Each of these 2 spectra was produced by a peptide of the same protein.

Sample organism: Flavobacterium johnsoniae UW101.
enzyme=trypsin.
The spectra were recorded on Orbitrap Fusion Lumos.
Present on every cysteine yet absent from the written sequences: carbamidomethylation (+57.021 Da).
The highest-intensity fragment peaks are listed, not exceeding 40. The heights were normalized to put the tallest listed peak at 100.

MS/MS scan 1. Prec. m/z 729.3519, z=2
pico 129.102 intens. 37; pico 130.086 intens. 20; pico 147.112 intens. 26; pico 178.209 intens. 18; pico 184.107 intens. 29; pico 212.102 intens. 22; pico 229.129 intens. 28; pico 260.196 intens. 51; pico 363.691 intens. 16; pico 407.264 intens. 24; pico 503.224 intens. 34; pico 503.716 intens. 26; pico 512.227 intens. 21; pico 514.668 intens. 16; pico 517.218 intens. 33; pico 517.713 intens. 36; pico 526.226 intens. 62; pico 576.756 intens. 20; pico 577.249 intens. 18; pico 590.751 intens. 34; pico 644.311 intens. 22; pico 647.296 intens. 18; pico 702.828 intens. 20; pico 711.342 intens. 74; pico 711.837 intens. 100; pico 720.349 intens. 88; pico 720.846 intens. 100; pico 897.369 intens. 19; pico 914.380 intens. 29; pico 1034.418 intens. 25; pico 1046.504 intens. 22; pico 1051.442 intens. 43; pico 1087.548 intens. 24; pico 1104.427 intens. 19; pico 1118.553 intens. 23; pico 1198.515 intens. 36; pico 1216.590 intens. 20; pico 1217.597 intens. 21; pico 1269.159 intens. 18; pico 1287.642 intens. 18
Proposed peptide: (ac)-QAEEEREHFLK
Posterior probability: 90%
Not ruled out: nothing close
Labelled peaks: 147.112 [y1] | 260.196 [y2] | 407.264 [y3] | 1087.548 [y8] | 1216.590 [y9] | 644.311 [y10 2+] | 914.380 [b7] | 1051.442 [b8] | 526.226 [b8 2+] | 1198.515 [b9] | 129.102 [y1-H2O] | 130.086 [y1-NH3] | 1034.418 [b8-NH3] | 517.218 [b8-H2O 2+] | 517.713 [b8-NH3 2+] | 590.751 [b9-H2O 2+] | 647.296 [b10-H2O 2+] | 720.349 [precursor-H2O 2+] | 720.846 [precursor-NH3 2+] | 1217.597 [y9 iso1]

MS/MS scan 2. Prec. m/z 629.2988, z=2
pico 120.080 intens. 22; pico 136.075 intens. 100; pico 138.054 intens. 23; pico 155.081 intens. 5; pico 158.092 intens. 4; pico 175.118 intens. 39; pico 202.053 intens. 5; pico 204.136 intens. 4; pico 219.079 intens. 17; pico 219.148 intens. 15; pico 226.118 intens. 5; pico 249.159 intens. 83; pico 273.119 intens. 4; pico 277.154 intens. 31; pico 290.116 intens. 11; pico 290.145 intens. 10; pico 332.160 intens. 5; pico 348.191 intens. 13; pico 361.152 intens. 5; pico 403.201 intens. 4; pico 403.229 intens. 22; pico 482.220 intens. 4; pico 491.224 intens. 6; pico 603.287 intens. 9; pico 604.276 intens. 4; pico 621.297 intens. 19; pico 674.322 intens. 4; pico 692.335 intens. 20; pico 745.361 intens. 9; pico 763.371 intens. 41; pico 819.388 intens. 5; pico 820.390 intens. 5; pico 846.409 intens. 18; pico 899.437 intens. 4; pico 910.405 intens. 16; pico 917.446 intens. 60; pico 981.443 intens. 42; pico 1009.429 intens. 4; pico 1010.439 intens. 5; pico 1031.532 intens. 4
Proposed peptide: YLAM(ox)AAW(diox)LDR
Posterior probability: 90%
Not ruled out: nothing close
Labelled peaks: 175.118 [y1] | 290.145 [y2] | 403.229 [y3] | 621.297 [y4] | 692.335 [y5] | 763.371 [y6] | 910.405 [y7] | 981.443 [y8] | 491.224 [y8 2+] | 277.154 [b2] | 348.191 [b3] | 158.092 [y1-NH3] | 273.119 [y2-NH3] | 603.287 [y4-H2O] | 604.276 [y4-NH3] | 674.322 [y5-H2O] | 745.361 [y6-H2O] | 846.409 [y7-CH4SO] | 917.446 [y8-CH4SO] | 482.220 [y8-H2O 2+] | 249.159 [a2] | 219.079 [int AM(ox)] | 290.116 [int AM(ox)A] | 332.160 [int W(diox)L] | 361.152 [int AAW(diox)] | 403.201 [int LAM(ox)A] | 136.075 [Y immonium]

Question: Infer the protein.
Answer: Ferritin (Fjoh_0690, A5FM49).

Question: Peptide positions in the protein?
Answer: YLAMAAWLDR (33-42), QAEEEREHFLK (55-65).

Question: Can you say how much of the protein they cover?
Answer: Covered: 21 of 172 residues = 12%.